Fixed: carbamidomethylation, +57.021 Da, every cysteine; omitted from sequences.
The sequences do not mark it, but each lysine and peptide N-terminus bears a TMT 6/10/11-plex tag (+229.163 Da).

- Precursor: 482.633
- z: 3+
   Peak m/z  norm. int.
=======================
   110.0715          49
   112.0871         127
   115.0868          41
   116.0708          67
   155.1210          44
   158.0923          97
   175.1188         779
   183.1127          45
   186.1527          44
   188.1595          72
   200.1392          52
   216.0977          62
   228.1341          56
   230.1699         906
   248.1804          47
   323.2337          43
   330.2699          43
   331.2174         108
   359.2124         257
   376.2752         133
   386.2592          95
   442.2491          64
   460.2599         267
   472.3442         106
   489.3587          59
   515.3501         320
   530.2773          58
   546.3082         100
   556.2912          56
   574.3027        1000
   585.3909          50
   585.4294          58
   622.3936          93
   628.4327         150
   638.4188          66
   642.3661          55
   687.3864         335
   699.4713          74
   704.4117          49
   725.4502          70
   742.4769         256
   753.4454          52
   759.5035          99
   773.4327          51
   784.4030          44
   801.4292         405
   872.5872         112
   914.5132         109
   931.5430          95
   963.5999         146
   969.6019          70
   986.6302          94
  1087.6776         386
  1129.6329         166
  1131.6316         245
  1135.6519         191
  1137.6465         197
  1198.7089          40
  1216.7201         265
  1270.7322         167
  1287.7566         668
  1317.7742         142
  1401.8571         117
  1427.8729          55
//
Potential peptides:
1) ETNLNIKR (prob. 0.99)
Modified residues: only the fixed ones | Formula: C57[13C]8H114N16[15N]2O18 | Theoretical neutral mass: 1444.8768 Da | Explained intensity: 62% | Backbone bonds with an ion: 7 of 7 | Protein: Small ribosomal subunit protein uS13 (rpsM, P66387) | Residues: 72-79 | Taxon: Staphylococcus aureus | Neutral mass: 1444.877 Da
Matched peaks: imm R-NH3 (112.0871); y1-NH3 (158.0923); y1 (175.1188); int NL-CO (200.1392); int TN (216.0977); int NL (228.1341); tag ion (230.1699); y3++ (323.2337); a1 (331.2174); b1 (359.2124); b2-H2O (442.2491); b2 (460.2599); y2-NH3 (515.3501); a3 (546.3082); b3-H2O (556.2912); b3 (574.3027); int NIK (585.3909); y3-NH3 (628.4327); b4 (687.3864); y4-NH3 (742.4769); y4 (759.5035); a5 (773.4327); b5-NH3 (784.4030); b5 (801.4292); y5 (872.5872); b6 (914.5132); y6-NH3 (969.6019); y6 (986.6302); y7 (1087.6776)

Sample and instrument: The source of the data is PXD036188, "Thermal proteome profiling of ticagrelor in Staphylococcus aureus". The sample material stems from Staphylococcus aureus. Recorded for this sample: tmt mix: ticagrelor doses and temperatures (2D thermal proteome profiling). Proteins were cut into peptides with trypsin. What were the spectra measured on? Q Exactive.